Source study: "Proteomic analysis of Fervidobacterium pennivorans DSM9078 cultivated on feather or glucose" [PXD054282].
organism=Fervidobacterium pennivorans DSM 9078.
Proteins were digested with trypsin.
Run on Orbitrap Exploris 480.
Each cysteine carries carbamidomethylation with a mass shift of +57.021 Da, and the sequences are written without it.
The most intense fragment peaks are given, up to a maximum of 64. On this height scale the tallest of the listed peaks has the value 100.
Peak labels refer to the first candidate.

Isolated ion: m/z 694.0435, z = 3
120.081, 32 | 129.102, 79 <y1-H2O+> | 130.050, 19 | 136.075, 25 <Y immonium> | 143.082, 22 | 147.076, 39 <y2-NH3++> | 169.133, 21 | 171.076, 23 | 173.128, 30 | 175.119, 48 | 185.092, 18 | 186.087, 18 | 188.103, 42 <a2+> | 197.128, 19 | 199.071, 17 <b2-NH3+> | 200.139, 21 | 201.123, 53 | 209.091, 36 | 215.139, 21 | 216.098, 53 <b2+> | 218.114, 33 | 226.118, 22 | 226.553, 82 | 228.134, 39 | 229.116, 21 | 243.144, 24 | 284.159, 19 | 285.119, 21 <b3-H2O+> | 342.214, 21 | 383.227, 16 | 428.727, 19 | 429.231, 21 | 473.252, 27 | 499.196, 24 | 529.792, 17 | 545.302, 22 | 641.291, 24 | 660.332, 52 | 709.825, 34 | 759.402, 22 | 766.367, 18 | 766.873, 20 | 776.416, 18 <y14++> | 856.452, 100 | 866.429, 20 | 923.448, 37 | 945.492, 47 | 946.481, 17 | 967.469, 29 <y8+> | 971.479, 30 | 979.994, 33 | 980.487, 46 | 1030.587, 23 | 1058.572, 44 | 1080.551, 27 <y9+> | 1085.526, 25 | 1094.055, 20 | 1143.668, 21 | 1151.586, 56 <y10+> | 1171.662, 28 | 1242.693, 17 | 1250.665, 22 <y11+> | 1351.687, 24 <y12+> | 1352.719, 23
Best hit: NTSLISLTVALDDKELGYK (confidence 0.90)
Calculated mass: 2079.1100 Da; Bond coverage: 7 of 18; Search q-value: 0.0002; Source protein: Uncharacterized protein involved in exopolysaccharide biosynthesis (Ferpe_0101, H9U9S0); Precursor neutral mass: 2079.109 Da